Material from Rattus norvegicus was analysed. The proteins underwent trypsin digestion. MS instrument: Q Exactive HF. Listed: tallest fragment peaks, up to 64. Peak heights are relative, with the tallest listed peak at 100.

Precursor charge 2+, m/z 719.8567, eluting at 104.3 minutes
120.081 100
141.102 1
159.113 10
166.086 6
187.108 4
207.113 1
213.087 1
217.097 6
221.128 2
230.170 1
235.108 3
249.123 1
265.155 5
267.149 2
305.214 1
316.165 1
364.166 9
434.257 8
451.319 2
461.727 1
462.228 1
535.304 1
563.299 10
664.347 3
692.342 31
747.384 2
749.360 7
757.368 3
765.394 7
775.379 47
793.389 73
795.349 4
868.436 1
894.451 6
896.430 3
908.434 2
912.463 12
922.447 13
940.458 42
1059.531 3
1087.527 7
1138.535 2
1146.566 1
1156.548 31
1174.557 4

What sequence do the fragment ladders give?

For precursor m/z 719.8567 and charge 2+: neutral mass 1437.699 Da.

b ladder, starting at 1.007 for a proton, read from the N-terminus:
b1 434.257: +433.250 = E with the terminal +304.21
b2 563.299: +129.042 = E
b3 692.342: +129.043 = E
b4 793.389: +101.047 = T
b5 940.458: +147.069 = F
b6 1087.527: +147.069 = F
b7 1174.557: +87.030 = S
MH+ minus water minus the last b ion: 246.14 = a gap consistent with F + V

Sequence with mass gaps: [TMTpro]-EEETFFS[gap 246.14].

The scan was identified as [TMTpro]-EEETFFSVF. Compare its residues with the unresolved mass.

VF weighs 246.137, for the gap of 246.14.
The peptide's calculated mass is 1437.699 Da.

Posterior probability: 99%
Peak identities:
120.08	imm. F
159.11	SV-CO internal
166.09	y1
187.11	SV internal
207.11	FS-CO internal
217.10	FS-H2O internal
221.13	TF-CO internal
235.11	FS internal
249.12	TF internal
265.16	y2
305.21	tag ion
434.26	b1
535.30	a2
563.30	b2
664.35	a3
692.34	b3
765.39	a4
775.38	b4-H2O
793.39	b4
912.46	a5
922.45	b5-H2O
940.46	b5
1059.53	a6
1087.53	b6
1146.57	a7
1156.55	b7-H2O
1174.56	b7